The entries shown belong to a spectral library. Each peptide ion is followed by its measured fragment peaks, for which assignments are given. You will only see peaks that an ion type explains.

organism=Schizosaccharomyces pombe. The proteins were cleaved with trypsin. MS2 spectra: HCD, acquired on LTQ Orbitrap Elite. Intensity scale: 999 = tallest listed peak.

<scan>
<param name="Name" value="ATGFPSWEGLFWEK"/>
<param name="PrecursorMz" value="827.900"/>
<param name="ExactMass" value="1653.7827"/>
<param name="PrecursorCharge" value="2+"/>
<mz>120.081 145.097 147.113 155.081 173.092 185.092 212.103 230.114 258.145 276.156 306.144 332.158 349.187 359.172 377.182 446.240 462.234 474.234 500.213 609.304 630.809 639.811 670.316 713.345 779.408 818.893 819.395 908.451 1094.530 1181.561 1260.601 1278.613 1482.706</mz>
<intensity>113 55 29 21 136 36 300 103 18 39 27 29 521 18 158 23 61 18 24 65 25 594 18 60 107 18 23 88 82 114 23 999 64</intensity>
<annotation>"imm F" "a2+" "y1+" "b2-H2O+" "b2+" "int(PS)" "b3-H2O+" "b3+" "y2-H2O+" "y2+" "int(TGF)" "int(FPS)" "a4+" "b4-H2O+" "b4+" "a5+" "y3+" "b5+" "int(PSWE)" "y4+" "y10-H2O++" "y10++" "int(PSWEGL)" "y11++" "y6+" "precursor-H2O++" "precursor-H2O++ iso1" "y7+" "y8+" "y9+" "y10-H2O+" "y10+" "y12+"</annotation>
</scan>
Estimated confidence: very strong, 99%

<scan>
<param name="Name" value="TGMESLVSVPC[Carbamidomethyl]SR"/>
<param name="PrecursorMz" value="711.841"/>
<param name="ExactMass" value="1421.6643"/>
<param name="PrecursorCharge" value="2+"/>
<mz>159.075 261.090 290.117 391.164 419.159 488.180 506.192 519.234 591.279 601.263 618.302 619.275 690.346 700.335 702.827 705.334 718.343 787.363 804.402 805.378 886.434 904.440 917.485 1004.519 1133.559</mz>
<intensity>36 47 116 32 167 60 88 820 82 174 217 192 41 87 95 999 164 88 816 42 85 48 228 410 152</intensity>
<annotation>"b2+" "int(ME)" "b3+" "a4+" "b4+" "b5-H2O+" "b5+" "y4+" "a6+" "b6-H2O+" "y5+" "b6+" "a7+" "b7-H2O+" "precursor-H2O++" "y6+" "b7+" "b8-H2O+" "y7+" "b8+" "b9-H2O+" "b9+" "y8+" "y9+" "y10+"</annotation>
</scan>
Estimated confidence: very strong, 99%

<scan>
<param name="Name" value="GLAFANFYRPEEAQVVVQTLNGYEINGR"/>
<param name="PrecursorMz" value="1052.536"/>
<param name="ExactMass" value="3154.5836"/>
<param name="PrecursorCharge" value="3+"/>
<mz>232.142 242.150 346.183 459.269 588.311 623.815 682.350 733.861 797.886 808.389 838.911 847.418 896.956 922.435 946.489 1035.518 1040.526 1061.034 1119.538 1136.562 1246.607 1264.629 1346.650 1349.158 1363.695 1462.757 1466.686 1594.747 1693.828 1792.916</mz>
<intensity>169 159 247 182 257 118 118 158 644 615 125 999 622 796 295 476 238 250 192 698 122 511 118 132 538 394 153 153 268 287</intensity>
<annotation>"y2+" "b3+" "y3+" "y4+" "y5+" "y11-H2O++" "y12++" "b13++" "b14++" "y7+" "b15-NH3++" "b15++" "b16++" "y8+" "b17++" "y9+" "b9+" "b19++" "y10-NH3+" "y10+" "y11-H2O+" "y11+" "y12-NH3+" "b24++" "y12+" "y13+" "b13+" "b14+" "b15+" "b16+"</annotation>
</scan>
Estimated confidence: very strong, 99%